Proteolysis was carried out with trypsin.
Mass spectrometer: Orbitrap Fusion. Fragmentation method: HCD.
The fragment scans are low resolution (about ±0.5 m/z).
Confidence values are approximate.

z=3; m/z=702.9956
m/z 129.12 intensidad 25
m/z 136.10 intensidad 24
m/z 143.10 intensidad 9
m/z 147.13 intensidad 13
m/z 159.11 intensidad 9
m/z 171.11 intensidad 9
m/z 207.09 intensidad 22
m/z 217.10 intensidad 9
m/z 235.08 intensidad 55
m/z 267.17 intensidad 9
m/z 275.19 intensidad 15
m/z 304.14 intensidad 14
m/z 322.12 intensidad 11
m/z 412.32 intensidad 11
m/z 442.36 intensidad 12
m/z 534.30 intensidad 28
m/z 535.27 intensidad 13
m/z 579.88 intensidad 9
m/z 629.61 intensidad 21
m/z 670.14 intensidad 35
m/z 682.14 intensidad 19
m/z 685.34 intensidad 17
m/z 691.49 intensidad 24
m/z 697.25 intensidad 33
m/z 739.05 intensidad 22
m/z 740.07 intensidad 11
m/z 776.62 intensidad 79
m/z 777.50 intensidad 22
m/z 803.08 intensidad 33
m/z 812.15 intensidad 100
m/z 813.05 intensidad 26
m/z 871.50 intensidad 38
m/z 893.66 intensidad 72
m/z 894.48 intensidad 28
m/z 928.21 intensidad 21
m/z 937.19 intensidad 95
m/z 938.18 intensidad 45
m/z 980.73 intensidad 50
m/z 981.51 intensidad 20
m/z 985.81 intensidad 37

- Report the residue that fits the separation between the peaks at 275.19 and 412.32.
  The difference is 137.13, which corresponds to histidine (H), residue mass 137.06.

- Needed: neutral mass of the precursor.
  The value is 2105.965 Da, the product of (m/z − 1.00728) and 3.

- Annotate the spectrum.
  y_1 +K 147.13, y_2 +K 275.19, y_3 +H 412.32, y_5 +EE 670.14, y_9^2+ 579.88, y_10^2+ +V 629.61, y_12^2+ +FF 776.62, y_13^2+ +A 812.15, y_14^2+ +Y 893.66, y_15^2+ +S 937.19, y_16^2+ +S 980.73, b_2 +M[Oxidation]S 235.08, b_3 +S 322.12, y_1-18 129.12, b_2-18 217.10, b_3-18 304.14, b_6-18 685.34, a_2 207.09, parent-18^3+ 697.25, imm(Y) 136.10

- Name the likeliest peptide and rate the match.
  M[Oxidation]SSYAFFVQTCREEHKK
How sure: 99%